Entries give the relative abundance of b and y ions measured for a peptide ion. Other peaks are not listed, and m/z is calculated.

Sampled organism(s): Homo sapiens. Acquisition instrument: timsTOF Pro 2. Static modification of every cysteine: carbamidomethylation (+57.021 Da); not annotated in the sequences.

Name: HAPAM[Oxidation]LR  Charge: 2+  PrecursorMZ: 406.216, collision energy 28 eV
209.103 : 99 b2
288.203 : 68 y2
306.156 : 43 b3
377.193 : 42 b4
506.276 : 30 y4
524.229 : 48 b5
603.328 : 99 y5
674.365 : 100 y6

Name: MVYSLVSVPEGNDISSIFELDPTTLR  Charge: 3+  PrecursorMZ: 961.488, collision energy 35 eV
389.251 : 6 y3
394.180 : 22 b3
472.756 : 29 y8^2
481.212 : 51 b4
546.290 : 36 y9^2
587.351 : 43 y5
594.296 : 10 b5
602.832 : 53 y10^2
689.864 : 36 y12^2
693.364 : 68 b6
702.378 : 100 y6
780.396 : 40 b7
815.462 : 49 y7
879.464 : 18 b8
944.505 : 34 y8
953.973 : 31 y17^2
1002.500 : 81 y18^2
1052.034 : 41 y19^2
1091.573 : 42 y9
1095.550 : 44 y20^2
1145.084 : 17 y21^2
1201.626 : 31 y22^2
1291.689 : 6 y11
1378.721 : 13 y12
1391.651 : 29 b13

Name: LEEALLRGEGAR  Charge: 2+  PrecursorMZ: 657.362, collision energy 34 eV
243.134 : 57 b2
372.177 : 50 b3
443.214 : 52 b4
489.242 : 65 y5
556.298 : 58 b5
669.382 : 41 b6
758.427 : 100 y7
882.504 : 59 b8
1011.547 : 52 b9
1139.605 : 57 b11

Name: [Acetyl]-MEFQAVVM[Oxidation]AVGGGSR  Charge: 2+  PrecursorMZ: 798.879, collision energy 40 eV
303.101 : 100 b2
376.194 : 30 y4
433.215 : 53 y5
450.169 : 32 b3
532.284 : 47 y6
578.228 : 51 b4
603.321 : 45 y7
649.265 : 51 b5
748.333 : 82 b6
750.356 : 56 y8
847.402 : 15 b7
849.425 : 50 y9
948.493 : 36 y10
1019.530 : 11 y11
1065.474 : 33 b9
1147.589 : 14 y12
1164.543 : 21 b10

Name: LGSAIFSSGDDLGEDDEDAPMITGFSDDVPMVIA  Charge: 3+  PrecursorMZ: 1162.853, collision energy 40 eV
329.182 : 49 b4
442.266 : 30 b5
530.301 : 100 y5
589.334 : 36 b6
676.366 : 24 b7
763.398 : 39 b8
820.420 : 47 b9
935.447 : 34 b10
946.455 : 51 y9
1050.474 : 48 b11
1093.523 : 37 y10
1150.545 : 75 y11
1163.558 : 65 b12
1251.593 : 17 y12
1364.677 : 49 y13
1592.770 : 37 y15

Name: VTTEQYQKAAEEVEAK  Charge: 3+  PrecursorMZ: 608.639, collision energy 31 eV
201.123 : 10 b2
218.150 : 39 y2
347.193 : 37 y3
446.261 : 11 y4
487.761 : 72 y9^2
551.791 : 14 y10^2
559.272 : 28 b5
575.304 : 36 y5
625.307 : 29 b11^2
633.322 : 36 y11^2
697.352 : 44 y12^2
704.346 : 60 y6
722.336 : 31 b6
739.362 : 29 b13^2
761.873 : 43 y13^2
775.383 : 69 y7
803.883 : 34 b14^2
812.397 : 100 y14^2
846.420 : 39 y8
862.921 : 36 y15^2
974.515 : 58 y9
1049.526 : 25 b9
1102.574 : 27 y10
1265.637 : 21 y11

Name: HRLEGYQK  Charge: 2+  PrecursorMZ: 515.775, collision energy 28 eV
407.251 : 75 b3
495.256 : 67 y4
536.294 : 13 b4
593.315 : 68 b5
737.383 : 100 y6
756.379 : 87 b6
884.437 : 77 b7
893.484 : 58 y7

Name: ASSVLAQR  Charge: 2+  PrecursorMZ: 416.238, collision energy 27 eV
303.178 : 11 y2
345.177 : 12 b4
374.215 : 35 y3
487.299 : 100 y4
586.367 : 41 y5
673.399 : 69 y6
760.431 : 19 y7

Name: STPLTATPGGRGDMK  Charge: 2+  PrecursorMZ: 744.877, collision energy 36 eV
571.309 : 21 b6
817.398 : 100 y8
918.446 : 68 y9
989.483 : 10 y10
1090.531 : 34 y11
1203.615 : 47 y12
1300.668 : 37 y13

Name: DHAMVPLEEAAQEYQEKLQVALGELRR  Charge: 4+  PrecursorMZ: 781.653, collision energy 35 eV
324.130 : 58 b3
326.150 : 15 b6^2
372.230 : 23 y6^2
447.213 : 29 b8^2
455.171 : 61 b4
511.734 : 34 b9^2
521.312 : 19 y9^2
547.253 : 25 b10^2
554.239 : 100 b5
577.854 : 8 y10^2
582.771 : 33 b11^2
641.901 : 20 y11^2
651.292 : 17 b6
706.423 : 36 y12^2
711.322 : 31 b13^2
743.452 : 18 y6
764.376 : 58 b7
770.452 : 22 y13^2
792.854 : 16 b14^2
851.984 : 43 y14^2
893.419 : 7 b8
913.558 : 18 y8
916.505 : 23 y15^2
980.534 : 18 y16^2
985.452 : 15 b17^2
1016.053 : 22 y17^2
1022.461 : 16 b9
1051.571 : 31 y18^2
1093.498 : 10 b10
1116.093 : 18 y19^2
1154.700 : 9 y10
1180.614 : 13 y20^2
1237.156 : 16 y21^2
1285.682 : 22 y22^2
1335.217 : 9 y23^2

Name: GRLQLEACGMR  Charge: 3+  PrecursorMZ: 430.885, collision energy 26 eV
214.130 : 28 b2
306.159 : 18 y2
327.214 : 39 b3
363.181 : 31 y3
455.272 : 100 b4
523.212 : 42 y4
568.357 : 69 b5
594.249 : 100 y5
697.399 : 28 b6
723.291 : 34 y6
768.436 : 23 b7
836.375 : 24 y7

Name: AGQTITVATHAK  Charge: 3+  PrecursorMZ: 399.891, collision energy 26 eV
355.209 : 100 y3
527.294 : 63 y5
626.362 : 81 y6
727.410 : 42 y7
840.494 : 42 y8
941.541 : 42 y9